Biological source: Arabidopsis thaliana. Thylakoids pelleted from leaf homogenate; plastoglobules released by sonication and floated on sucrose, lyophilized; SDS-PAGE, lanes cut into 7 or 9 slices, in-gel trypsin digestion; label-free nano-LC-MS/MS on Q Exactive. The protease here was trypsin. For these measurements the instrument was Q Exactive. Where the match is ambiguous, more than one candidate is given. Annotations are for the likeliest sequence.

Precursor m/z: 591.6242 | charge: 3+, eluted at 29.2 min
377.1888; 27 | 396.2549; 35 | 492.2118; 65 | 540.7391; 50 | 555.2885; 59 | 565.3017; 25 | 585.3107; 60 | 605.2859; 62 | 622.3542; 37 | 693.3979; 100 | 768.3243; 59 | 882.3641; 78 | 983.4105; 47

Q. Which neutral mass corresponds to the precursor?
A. Evaluating 3 × (m/z − 1.00728) gives 1771.851 Da.

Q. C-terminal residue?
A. Arginine, written R.

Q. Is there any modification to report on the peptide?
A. Modified: yes (dioxidation on M11).

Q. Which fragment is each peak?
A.
y4: 492.21
y5 +L: 605.29
y6 +M(diox): 768.32
y7 +N: 882.36
y8 +T: 983.41
y9²⁺ +P: 540.74
b4: 396.25
b6 +PE: 622.35
b7 +A: 693.40
internal PGLPEA: 565.30

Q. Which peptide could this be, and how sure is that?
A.
1. KPGLPEAPTNM(diox)LDDSR: 90%

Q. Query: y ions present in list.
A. y4, y5, y6, y7, y8 and y9.

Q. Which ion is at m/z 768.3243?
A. The signal at m/z 768.3243 is annotated y6: the last 6 residues (MLDDSR), charge 1+.